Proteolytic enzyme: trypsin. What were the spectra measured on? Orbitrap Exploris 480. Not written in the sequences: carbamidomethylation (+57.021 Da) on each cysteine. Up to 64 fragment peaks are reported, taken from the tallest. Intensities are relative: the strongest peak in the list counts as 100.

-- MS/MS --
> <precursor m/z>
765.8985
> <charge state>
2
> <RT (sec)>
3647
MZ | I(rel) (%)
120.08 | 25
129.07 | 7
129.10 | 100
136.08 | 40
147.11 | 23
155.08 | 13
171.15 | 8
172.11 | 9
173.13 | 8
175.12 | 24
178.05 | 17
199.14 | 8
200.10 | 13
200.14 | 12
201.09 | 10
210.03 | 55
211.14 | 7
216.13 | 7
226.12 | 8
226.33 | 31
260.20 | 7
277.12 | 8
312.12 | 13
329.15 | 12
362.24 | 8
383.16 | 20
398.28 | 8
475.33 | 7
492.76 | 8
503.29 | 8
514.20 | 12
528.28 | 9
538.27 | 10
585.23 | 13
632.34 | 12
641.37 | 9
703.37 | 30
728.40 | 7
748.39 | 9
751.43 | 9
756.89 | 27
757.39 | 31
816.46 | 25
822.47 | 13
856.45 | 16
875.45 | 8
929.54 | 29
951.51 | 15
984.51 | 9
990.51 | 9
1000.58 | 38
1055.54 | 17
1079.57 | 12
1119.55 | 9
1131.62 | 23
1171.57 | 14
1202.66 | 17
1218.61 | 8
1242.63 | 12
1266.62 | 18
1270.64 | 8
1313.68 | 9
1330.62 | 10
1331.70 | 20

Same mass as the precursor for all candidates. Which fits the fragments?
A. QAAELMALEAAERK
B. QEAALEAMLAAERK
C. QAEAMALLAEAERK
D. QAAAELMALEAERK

C, which is QAEAMALLAEAERK. Matches (b and y ions) = 7 for A, 5 for B, 12 for C and 6 for D.

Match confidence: confident
Ions assigned: 129.10 (y1-H2O) | 147.11 (y1) | 172.11 (a2) | 200.10 (b2) | 312.12 (b3-NH3) | 329.15 (b3) | 383.16 (b4-NH3) | 503.29 (y4) | 514.20 (b5-NH3) | 585.23 (b6-NH3) | 632.34 (y5) | 703.37 (y6) | 756.89 (p-H2O^2) | 757.39 (p-NH3^2) | 816.46 (y7) | 929.54 (y8) | 1000.58 (y9) | 1131.62 (y10) | 1202.66 (y11) | 1313.68 (y12-H2O) | 1331.70 (y12)
Another precursor seems to contribute: KGIVDQSQQAYQEAFEISKK (3+, m/z 766.40): 362.24 (y3) | 398.28 (b4) | 475.33 (y4) | 641.37 (b6) | 728.40 (b7) | 751.43 (y6) | 822.47 (y7) | 856.45 (b8) | 951.51 (y8) | 984.51 (b9) | 1055.54 (b10) | 1079.57 (y9) | 1218.61 (b11) | 1242.63 (y10)